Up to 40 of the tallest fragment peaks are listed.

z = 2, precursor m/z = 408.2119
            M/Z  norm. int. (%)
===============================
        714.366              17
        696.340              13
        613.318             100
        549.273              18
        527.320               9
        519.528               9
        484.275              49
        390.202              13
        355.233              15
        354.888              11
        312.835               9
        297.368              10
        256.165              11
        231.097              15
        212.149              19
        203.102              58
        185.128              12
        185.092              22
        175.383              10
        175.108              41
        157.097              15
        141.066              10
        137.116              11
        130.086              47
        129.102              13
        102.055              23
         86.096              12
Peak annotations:
m/z 185.128: y1
m/z 256.165: y2
m/z 355.233: y3
m/z 484.275: y4
m/z 613.318: y5
m/z 714.366: y6
m/z 203.102: b2
m/z 185.092: b2-H2O
m/z 175.108: a2
m/z 231.097: int TE
m/z 102.055: E immonium
Peptide call: TTEEVAR[Label:13C(6)15N(4)]
Posterior probability: 99%
Modifications: a heavy SILAC label on R7 | Chemical formula: C26[13C]6H56N6[15N]4O14 | Theoretical neutral mass: 814.4060 Da | From protein: Nestin (NES, P48681) | Residues: 105-111 | Protein's organism: Homo sapiens | Observed mass: 814.409 Da | Order not fixed by the main ion series: none

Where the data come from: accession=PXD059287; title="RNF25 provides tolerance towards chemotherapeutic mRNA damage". The sample is from Homo sapiens. Sample details: strain: HAP1; material: cells; dose: 5 µM; time: 4 hours; extract: diGly (ubiquitin remnant) peptide enrichment. Protein cleavage by trypsin. Note that the data were acquired on Q Exactive Plus with HCD fragmentation.